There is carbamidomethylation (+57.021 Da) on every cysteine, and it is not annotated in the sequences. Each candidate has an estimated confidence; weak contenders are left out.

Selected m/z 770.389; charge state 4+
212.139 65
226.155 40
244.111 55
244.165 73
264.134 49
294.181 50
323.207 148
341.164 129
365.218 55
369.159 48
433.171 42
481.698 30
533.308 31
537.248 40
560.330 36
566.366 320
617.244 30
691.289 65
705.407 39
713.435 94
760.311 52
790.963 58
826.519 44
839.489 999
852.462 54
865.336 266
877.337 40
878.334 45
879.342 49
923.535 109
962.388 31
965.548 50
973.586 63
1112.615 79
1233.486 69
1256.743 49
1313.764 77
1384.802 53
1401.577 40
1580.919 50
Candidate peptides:
- (ac)-KCCVECPPCPAPPVAGPSVFLFPPKPK (probable)
Mods: acetylation on the N-terminus; Molecular formula: C140H216N34O36S4; Theoretical neutral mass: 3077.4999 Da; Share of listed intensity explained: 62%; Bond coverage: 11 of 26; From protein: Immunoglobulin heavy constant gamma 2 (IGHG2, P01859); Protein's organism: Homo sapiens; Measured neutral mass: 3077.527 Da
Assigned peaks:
m/z 244.165: y2
m/z 566.366: y5
m/z 713.435: y6
m/z 826.519: y7
m/z 973.586: y8
m/z 1256.743: y11
m/z 1313.764: y12
m/z 1384.802: y13
m/z 1580.919: y15
m/z 790.963: y15^2+
m/z 839.489: y16^2+
m/z 923.535: y18^2+
m/z 226.155: y2-18
m/z 294.181: internal-PPV
m/z 323.207: internal-PPK
m/z 365.218: internal-APPV
m/z 533.308: internal-PAPPVA

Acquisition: The sample was sourced from Homo sapiens. Cleavage enzyme: trypsin. The peptide ions were fragmented by HCD.